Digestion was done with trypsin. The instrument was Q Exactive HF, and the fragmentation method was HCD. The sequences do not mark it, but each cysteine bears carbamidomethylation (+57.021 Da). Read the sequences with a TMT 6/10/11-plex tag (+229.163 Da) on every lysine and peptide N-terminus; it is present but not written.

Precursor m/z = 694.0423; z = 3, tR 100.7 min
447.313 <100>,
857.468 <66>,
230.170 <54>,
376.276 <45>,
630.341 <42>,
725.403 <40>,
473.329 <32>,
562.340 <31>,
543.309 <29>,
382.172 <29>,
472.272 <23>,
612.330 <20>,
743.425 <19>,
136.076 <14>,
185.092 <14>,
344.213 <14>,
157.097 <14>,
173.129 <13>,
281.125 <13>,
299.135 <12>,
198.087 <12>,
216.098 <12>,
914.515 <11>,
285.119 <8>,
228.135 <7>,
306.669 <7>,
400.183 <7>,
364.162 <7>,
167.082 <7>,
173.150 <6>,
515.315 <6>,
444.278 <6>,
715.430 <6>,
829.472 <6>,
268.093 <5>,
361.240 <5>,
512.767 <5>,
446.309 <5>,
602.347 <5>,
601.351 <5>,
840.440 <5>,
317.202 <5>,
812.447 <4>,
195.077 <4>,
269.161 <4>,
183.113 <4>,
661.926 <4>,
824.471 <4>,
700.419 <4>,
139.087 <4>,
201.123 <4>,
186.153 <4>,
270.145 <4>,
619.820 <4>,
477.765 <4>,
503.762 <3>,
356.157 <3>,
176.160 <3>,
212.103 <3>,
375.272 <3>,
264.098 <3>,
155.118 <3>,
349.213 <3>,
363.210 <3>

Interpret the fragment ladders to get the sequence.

Neutral mass 2079.105 Da (precursor m/z 694.0423, 3+).

Reading the y ions from the C-terminus, with water plus a proton (19.018) as the start:
y1 376.276: +357.258 = K(+229.16)
y2 447.313: +71.037 = A
y3 562.340: +115.027 = D
y4 725.403: +163.063 = Y
y5 824.471: +99.068 = V
The last y ion falls 1255.64 short of MH+, which corresponds to a stretch that the mass alone does not identify

b series, reading in from the N-terminus, initial value a proton (1.007):
b1 344.213: +343.206 = N with the terminal +229.16
b2 472.272: +128.059 = Q
b3 543.309: +71.037 = A
b4 630.341: +87.032 = S
b5 743.425: +113.084 = L/I
b6 857.468: +114.043 = N

The complement of y 824.471 lies 399.18 from b 857.468: a stretch that the mass alone does not identify

Combined: NQASLN[399.18 Da]VYDAK. These steps give only the mass of each gap. Mass does not tell L from I, so L stands for either.

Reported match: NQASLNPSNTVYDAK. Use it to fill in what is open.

PSNT accounts for the 399.18 gap (calc. 399.175).
Whole peptide: calculated 2079.100 Da, measured 2079.105.

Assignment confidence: high, 99%
Peak annotations:
y1+ 376.28
y2+ 447.31
y3+ 562.34
y4+ 725.40
y5+ 824.47
y9++ 612.33
b1+ 344.21
b2+ 472.27
b3+ 543.31
b4+ 630.34
b5+ 743.43
b6+ 857.47
b6-NH3+ 840.44
a2+ 444.28
a3+ 515.32
a4+ 602.35
a5+ 715.43
a6+ 829.47
int PS-CO 157.10
int PS-H2O 167.08
int SL-CO 173.13
int SL-H2O 183.11
int PS 185.09
int NT-H2O 198.09
int SL 201.12
int NP 212.10
int NT 216.10
int LN 228.14
int NPS-H2O 281.13
int NPS 299.14
int PSNT 400.18
immonium Y 136.08
intact tag 230.17